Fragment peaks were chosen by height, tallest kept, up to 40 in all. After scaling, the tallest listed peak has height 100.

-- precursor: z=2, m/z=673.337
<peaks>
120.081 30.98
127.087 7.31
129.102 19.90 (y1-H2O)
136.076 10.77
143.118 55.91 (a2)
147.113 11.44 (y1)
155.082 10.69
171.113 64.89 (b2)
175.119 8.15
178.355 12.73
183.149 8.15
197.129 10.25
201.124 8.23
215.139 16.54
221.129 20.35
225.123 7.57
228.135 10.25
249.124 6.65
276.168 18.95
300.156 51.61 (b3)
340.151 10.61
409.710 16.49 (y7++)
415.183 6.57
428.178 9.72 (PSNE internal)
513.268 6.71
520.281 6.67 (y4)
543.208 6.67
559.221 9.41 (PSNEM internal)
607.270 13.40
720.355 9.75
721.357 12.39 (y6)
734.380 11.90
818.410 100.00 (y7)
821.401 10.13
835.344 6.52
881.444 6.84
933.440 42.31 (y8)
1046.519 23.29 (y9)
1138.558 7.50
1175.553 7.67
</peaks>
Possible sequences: {"GLEIDPSNEMLK": 0.99}
PTMs: none | Molecular formula: C57H96N14O21S | Calculated monoisotopic mass: 1344.6595 Da | Cleavages seen: 7 of 11 | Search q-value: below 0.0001
Likely also present: ADLNVPLDDNQTITDDTR (3+, m/z 672.66): 175.12: y1 | 276.17: y2 | 513.27: b5 | 607.27: y5 | 720.36: y6 | 821.40: y7

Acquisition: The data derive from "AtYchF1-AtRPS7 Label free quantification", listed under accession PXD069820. The sample was prepared from Arabidopsis thaliana. The sample: material: whole seedlings; time: 11 days old. Proteolysis was carried out with trypsin. Precursors were fragmented using HCD; instrument: Orbitrap Fusion Lumos.